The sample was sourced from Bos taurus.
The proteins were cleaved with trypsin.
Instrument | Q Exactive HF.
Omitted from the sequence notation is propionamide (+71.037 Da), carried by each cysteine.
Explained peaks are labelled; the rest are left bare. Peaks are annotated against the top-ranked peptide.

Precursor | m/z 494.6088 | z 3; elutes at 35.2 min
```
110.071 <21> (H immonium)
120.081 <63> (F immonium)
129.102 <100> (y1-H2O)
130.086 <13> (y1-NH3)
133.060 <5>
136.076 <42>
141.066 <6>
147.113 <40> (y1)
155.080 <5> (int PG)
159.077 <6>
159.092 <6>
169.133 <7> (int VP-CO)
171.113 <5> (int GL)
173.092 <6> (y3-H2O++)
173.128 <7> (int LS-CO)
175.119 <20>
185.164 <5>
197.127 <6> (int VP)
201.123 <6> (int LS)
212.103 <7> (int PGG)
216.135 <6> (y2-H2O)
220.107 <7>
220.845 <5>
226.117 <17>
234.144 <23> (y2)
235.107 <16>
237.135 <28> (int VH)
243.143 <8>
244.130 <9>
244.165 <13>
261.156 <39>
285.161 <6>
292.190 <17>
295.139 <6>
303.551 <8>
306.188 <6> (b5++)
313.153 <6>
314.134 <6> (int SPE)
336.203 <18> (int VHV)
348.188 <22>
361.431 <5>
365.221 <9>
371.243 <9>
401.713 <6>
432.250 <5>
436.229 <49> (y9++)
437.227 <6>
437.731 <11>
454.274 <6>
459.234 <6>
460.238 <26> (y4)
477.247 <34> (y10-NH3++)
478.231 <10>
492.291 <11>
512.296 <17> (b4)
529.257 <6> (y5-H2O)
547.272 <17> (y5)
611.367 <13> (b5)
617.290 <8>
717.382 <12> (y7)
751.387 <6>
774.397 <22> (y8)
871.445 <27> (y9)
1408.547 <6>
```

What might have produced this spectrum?
#1 FKVHVPGGLSPESK (99%)

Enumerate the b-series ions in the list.
b4 and b5.